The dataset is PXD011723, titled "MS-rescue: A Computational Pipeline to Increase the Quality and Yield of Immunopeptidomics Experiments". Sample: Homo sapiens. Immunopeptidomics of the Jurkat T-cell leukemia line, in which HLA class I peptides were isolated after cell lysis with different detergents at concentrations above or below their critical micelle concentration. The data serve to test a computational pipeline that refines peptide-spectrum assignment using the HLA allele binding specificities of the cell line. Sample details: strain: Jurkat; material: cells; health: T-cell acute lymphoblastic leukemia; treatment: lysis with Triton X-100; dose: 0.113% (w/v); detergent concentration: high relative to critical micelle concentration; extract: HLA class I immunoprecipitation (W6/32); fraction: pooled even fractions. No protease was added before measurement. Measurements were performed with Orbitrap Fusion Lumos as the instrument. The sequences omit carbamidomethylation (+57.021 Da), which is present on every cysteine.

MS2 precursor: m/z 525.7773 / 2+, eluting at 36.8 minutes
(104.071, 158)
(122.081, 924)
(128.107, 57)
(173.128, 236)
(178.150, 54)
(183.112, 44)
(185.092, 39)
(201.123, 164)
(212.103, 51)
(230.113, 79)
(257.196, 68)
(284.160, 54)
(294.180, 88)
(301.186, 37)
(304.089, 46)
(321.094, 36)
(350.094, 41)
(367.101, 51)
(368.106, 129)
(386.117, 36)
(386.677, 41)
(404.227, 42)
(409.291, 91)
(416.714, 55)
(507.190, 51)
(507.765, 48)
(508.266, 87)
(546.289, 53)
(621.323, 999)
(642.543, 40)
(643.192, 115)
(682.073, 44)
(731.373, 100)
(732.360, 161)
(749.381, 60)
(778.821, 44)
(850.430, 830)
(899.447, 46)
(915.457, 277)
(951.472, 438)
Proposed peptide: VTTQPTEFK
Est. probability: 99%
Not ruled out: none found
Chemical formula: C47H75N11O16; Monoisotopic mass: 1049.5393 Da; Bonds covered: 5 of 8; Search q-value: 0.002; Source protein: Polymerase delta-interacting protein 3 (POLDIP3, Q9BY77); Organism: Homo sapiens; Measured neutral mass: 1049.540 Da
Ions assigned: 294.180 y2, 621.323 y5, 749.381 y6, 850.430 y7, 951.472 y8, 201.123 b2, 731.373 y6-18, 732.360 y6-17, 416.714 y7-18^2, 183.112 b2-18, 284.160 b3-18, 173.128 a2, 212.103 internal-TQ-18, 230.113 internal-TQ